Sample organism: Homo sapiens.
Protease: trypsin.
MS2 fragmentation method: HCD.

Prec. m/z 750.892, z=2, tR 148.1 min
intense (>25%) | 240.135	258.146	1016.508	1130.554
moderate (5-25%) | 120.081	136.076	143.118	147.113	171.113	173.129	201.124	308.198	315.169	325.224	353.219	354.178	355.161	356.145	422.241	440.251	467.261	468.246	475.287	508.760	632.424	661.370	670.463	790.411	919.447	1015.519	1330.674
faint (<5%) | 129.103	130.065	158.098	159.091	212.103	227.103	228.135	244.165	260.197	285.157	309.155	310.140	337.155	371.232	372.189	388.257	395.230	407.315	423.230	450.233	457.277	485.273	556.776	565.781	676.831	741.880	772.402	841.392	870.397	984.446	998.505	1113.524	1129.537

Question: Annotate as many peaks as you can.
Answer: 129.103 y1-H2O, 143.118 a2, 147.113 y1, 159.091 immonium W, 171.113 b2, 173.129 int. IS-CO, 201.124 int. IS, 212.103 int. NP, 227.103 int. PE, 228.135 int. LN, 240.135 b3-H2O, 258.146 b3, 260.197 y2, 315.169 int. SLN, 353.219 b4-H2O, 356.145 int. PEQ(+0.98), 371.232 b4, 388.257 y3, 457.277 y4-H2O, 467.261 b5-H2O, 468.246 b5-NH3, 475.287 y4, 485.273 b5, 508.760 y8 2+, 556.776 y9-H2O 2+, 565.781 y9 2+, 661.370 y5, 741.880 prec-H2O 2+, 772.402 y6-H2O, 790.411 y6, 919.447 y7, 998.505 y8-H2O, 1016.508 y8, 1113.524 b10, 1130.554 y9, 1330.674 y11

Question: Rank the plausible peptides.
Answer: GISLNPEQ(+0.98)WSQLK
Confidence in the match: very strong

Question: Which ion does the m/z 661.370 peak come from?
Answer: Peak m/z 661.370 -> y5: the last 5 residues (WSQLK), charge 1+.

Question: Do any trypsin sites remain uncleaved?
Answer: There are none.

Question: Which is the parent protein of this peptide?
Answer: Activated RNA polymerase II transcriptional coactivator p15 (SUB1, P53999), residues 102 to 114.